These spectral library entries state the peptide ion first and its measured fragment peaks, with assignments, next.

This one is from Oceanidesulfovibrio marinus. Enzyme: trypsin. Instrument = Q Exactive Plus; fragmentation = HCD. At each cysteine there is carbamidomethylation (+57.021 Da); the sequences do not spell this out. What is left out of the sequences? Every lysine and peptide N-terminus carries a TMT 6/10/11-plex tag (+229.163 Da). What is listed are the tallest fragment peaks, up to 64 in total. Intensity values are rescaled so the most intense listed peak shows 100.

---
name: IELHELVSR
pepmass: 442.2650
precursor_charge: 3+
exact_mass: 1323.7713
peak_mz: [102.055, 110.072, 112.087, 120.081, 136.075, 158.092, 166.061, 166.086, 167.055, 175.119, 177.102, 185.165, 193.652, 221.203, 230.170, 235.998, 239.095, 243.134, 245.124, 248.180, 251.150, 262.151, 267.109, 273.212, 299.061, 301.207, 315.258, 322.195, 341.206, 343.254, 344.191, 347.726, 361.219, 361.723, 370.706, 376.275, 388.239, 412.247, 414.291, 419.721, 426.244, 436.261, 444.302, 472.296, 474.303, 482.792, 523.344, 524.346, 528.333, 529.337, 557.386, 580.365, 581.368, 585.334, 585.380, 603.346, 614.382, 615.384, 626.355, 642.377, 643.380, 647.336, 722.437, 740.403]
i: [4, 100, 2, 25, 3, 3, 3, 7, 2, 12, 4, 3, 7, 3, 18, 3, 3, 3, 8, 3, 4, 7, 3, 2, 3, 13, 3, 2, 2, 7, 2, 19, 15, 24, 16, 27, 2, 3, 12, 6, 20, 7, 4, 40, 34, 3, 6, 8, 18, 18, 8, 33, 42, 4, 47, 42, 5, 5, 2, 25, 33, 5, 2, 5]
ann: ["immonium E", "immonium H", "immonium R-NH3", null, null, "y1-NH3+", null, null, null, "y1+", null, null, null, null, "whole tag", null, null, "internal EL", "y2-NH3+", null, "internal LH", "y2+", "internal HE", null, null, null, "a1+", null, null, "b1+", "y3-NH3+", null, "y3+", "b4++", "y6++", null, null, null, null, null, "b5++", "prec-H2O+++", "a2+", "b2+", "y4+", null, null, null, null, null, "a3+", null, null, "y5-H2O+", "b3+", "y5+", null, null, null, null, null, null, "b4+", "y6+"]
Probability: 99%

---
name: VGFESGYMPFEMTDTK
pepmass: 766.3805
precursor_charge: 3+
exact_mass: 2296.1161
peak_mz: [102.055, 104.053, 110.072, 120.081, 136.076, 157.097, 159.091, 175.119, 177.102, 205.097, 217.133, 227.102, 230.170, 245.128, 248.180, 249.123, 259.144, 277.118, 304.165, 331.217, 334.139, 365.238, 374.170, 376.275, 405.212, 433.208, 433.296, 447.312, 450.254, 458.281, 476.244, 477.323, 485.246, 505.212, 514.318, 537.287, 541.354, 554.313, 581.294, 583.288, 592.350, 599.303, 626.443, 643.438, 653.435, 654.439, 666.327, 668.328, 668.419, 693.397, 720.375, 789.330, 797.365, 824.437, 889.448, 932.964, 935.469, 953.479, 969.487, 997.486, 1001.458, 1072.530, 1100.536, 1197.603]
i: [12, 12, 15, 100, 12, 7, 7, 20, 15, 16, 24, 7, 34, 25, 11, 6, 10, 17, 14, 15, 8, 14, 28, 43, 7, 7, 7, 9, 8, 8, 7, 78, 8, 8, 10, 18, 7, 6, 10, 9, 45, 13, 6, 6, 7, 51, 7, 18, 16, 62, 15, 17, 6, 47, 13, 22, 7, 28, 17, 8, 6, 7, 24, 37]
ann: ["immonium E", "immonium M", null, "immonium F", "immonium Y", null, null, null, "internal GF-CO", "internal GF", "internal PF-CO", null, "whole tag", "internal PF", null, "internal FE-CO", null, "internal FE", null, null, "internal GFE", null, "internal PFE", "y1+", null, null, null, null, null, null, null, "y2+", null, "internal MPFE", null, null, null, null, null, null, "y3+", "y8++", null, null, null, null, null, null, null, "y4+", null, null, null, "y5+", null, null, "y6-H2O+", "y6+", "b7+", null, null, "a8+", "b8+", null]
Probability: 99%